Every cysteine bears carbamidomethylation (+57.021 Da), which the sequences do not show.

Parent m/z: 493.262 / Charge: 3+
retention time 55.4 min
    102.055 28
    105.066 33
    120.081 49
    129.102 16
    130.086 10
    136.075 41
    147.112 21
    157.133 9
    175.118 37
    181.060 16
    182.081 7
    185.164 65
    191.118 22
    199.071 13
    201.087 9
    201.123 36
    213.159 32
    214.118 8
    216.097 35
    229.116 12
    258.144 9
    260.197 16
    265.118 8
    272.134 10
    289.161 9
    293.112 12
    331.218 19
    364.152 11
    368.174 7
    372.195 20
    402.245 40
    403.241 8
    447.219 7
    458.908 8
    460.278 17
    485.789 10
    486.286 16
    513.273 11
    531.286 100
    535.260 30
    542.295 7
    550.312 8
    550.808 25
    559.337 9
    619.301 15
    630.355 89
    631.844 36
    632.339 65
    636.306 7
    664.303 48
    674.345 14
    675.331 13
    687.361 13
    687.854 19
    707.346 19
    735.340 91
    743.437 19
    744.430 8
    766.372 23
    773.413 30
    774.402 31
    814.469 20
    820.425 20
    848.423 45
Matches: {"RSQYEALVEINR": "99%"}
Modifications: none
Chemical formula: C63H104N20O21
Calculated monoisotopic mass: 1476.7685 Da
Backbone bonds with an ion: 9 of 11
Organism: Homo sapiens
Residues whose order the peaks leave open: R1-Q3
Fragment ions:
    102.055 28 (E immonium)
    105.066 33 (unassigned)
    120.081 49 (unassigned)
    129.102 16 (unassigned)
    130.086 10 (unassigned)
    136.075 41 (Y immonium)
    147.112 21 (unassigned)
    157.133 9 (unassigned)
    175.118 37 (y1)
    181.060 16 (unassigned)
    182.081 7 (unassigned)
    185.164 65 (unassigned)
    191.118 22 (unassigned)
    199.071 13 (unassigned)
    201.087 9 (unassigned)
    201.123 36 (unassigned)
    213.159 32 (unassigned)
    214.118 8 (unassigned)
    216.097 35 (unassigned)
    229.116 12 (unassigned)
    258.144 9 (unassigned)
    260.197 16 (unassigned)
    265.118 8 (unassigned)
    272.134 10 (y2-NH3)
    289.161 9 (y2)
    293.112 12 (unassigned)
    331.218 19 (unassigned)
    364.152 11 (internal-YEA)
    368.174 7 (b6 2+)
    372.195 20 (b3)
    402.245 40 (y3)
    403.241 8 (unassigned)
    447.219 7 (unassigned)
    458.908 8 (unassigned)
    460.278 17 (unassigned)
    485.789 10 (unassigned)
    486.286 16 (unassigned)
    513.273 11 (y4-H2O)
    531.286 100 (y4)
    535.260 30 (b4)
    542.295 7 (unassigned)
    550.312 8 (unassigned)
    550.808 25 (unassigned)
    559.337 9 (unassigned)
    619.301 15 (unassigned)
    630.355 89 (y5)
    631.844 36 (unassigned)
    632.339 65 (unassigned)
    636.306 7 (a5)
    664.303 48 (b5)
    674.345 14 (unassigned)
    675.331 13 (unassigned)
    687.361 13 (unassigned)
    687.854 19 (unassigned)
    707.346 19 (a6)
    735.340 91 (b6)
    743.437 19 (y6)
    744.430 8 (unassigned)
    766.372 23 (unassigned)
    773.413 30 (unassigned)
    774.402 31 (unassigned)
    814.469 20 (y7)
    820.425 20 (a7)
    848.423 45 (b7)

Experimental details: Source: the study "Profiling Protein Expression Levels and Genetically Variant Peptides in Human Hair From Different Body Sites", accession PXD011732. Source species: Homo sapiens. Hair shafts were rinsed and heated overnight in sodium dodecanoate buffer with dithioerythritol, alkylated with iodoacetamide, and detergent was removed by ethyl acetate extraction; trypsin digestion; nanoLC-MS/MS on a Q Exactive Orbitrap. Protease: trypsin. Spectra were acquired by HCD fragmentation; the instrument was Q Exactive.